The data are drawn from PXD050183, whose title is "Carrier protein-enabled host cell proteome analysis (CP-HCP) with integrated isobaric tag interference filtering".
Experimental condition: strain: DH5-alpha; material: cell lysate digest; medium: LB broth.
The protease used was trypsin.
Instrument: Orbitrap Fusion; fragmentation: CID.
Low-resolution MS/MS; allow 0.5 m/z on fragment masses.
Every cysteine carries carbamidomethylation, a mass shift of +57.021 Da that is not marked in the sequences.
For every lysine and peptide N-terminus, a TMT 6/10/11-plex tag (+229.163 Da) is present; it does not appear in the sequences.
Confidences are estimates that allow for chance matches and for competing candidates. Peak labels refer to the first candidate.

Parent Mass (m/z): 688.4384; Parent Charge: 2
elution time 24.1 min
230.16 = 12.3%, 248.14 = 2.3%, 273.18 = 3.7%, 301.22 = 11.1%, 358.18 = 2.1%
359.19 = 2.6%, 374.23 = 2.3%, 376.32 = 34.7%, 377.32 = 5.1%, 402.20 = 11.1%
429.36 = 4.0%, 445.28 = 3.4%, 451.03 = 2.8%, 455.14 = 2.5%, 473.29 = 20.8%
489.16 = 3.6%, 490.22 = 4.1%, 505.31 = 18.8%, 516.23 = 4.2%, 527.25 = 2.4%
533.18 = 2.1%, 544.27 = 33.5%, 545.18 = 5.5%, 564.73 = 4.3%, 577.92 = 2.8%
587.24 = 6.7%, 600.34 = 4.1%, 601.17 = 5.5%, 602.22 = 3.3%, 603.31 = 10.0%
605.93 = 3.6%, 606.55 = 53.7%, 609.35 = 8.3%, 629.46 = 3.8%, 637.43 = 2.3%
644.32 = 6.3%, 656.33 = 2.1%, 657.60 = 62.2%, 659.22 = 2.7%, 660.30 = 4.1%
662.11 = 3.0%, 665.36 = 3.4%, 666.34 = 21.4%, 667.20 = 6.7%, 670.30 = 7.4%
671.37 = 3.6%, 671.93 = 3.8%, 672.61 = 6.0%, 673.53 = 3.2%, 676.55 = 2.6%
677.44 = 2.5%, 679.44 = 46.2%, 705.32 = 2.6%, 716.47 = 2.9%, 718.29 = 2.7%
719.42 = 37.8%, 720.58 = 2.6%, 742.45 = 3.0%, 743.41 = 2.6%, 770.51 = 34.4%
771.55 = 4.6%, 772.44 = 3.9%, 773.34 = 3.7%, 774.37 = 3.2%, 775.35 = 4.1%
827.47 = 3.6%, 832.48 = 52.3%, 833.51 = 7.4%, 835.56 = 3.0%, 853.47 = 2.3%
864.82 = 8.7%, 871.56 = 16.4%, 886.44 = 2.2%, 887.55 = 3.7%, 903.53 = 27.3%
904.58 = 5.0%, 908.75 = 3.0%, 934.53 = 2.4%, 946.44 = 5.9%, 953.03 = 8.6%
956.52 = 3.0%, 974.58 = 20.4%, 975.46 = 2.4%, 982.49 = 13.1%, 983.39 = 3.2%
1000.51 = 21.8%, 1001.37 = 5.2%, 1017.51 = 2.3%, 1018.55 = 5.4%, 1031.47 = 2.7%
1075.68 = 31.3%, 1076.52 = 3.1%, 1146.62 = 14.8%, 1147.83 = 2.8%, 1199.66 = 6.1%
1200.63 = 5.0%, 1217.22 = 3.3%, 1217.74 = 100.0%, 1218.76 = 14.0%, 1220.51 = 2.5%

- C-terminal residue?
  Lysine, written K.

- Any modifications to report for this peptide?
  No modifications to list.

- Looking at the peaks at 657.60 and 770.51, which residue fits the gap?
  The residue matching the gap of 112.91 is leucine or isoleucine (L/I), residue mass 113.08.

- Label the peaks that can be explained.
  376.32 [y1 +K], 505.31 [y2 +E], 606.55 [y3 +T], 719.42 [y4 +L], 832.48 [y5 +L], 903.53 [y6 +A], 974.58 [y7 +A], 1075.68 [y8 +T], 301.22 [b1 +A], 402.20 [b2 +T], 473.29 [b3 +A], 544.27 [b4 +A], 657.60 [b5 +L], 770.51 [b6 +L], 871.56 [b7 +T], 1000.51 [b8 +E], 853.47 [b7-18], 982.49 [b8-18], 273.18 [a1], 374.23 [a2], 445.28 [a3], 629.46 [a5], 679.44 [parent-18^2+], 377.32 [y1 isotope], 545.18 [b4 isotope], 720.58 [y4 isotope], 771.55 [b6 isotope], 833.51 [y5 isotope], 904.58 [y6 isotope], 975.46 [y7 isotope], 983.39 [b8-18 isotope], 1001.37 [b8 isotope], 1076.52 [y8 isotope]

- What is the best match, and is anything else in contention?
  ATAALLTEK
Confidence in the match: 0.99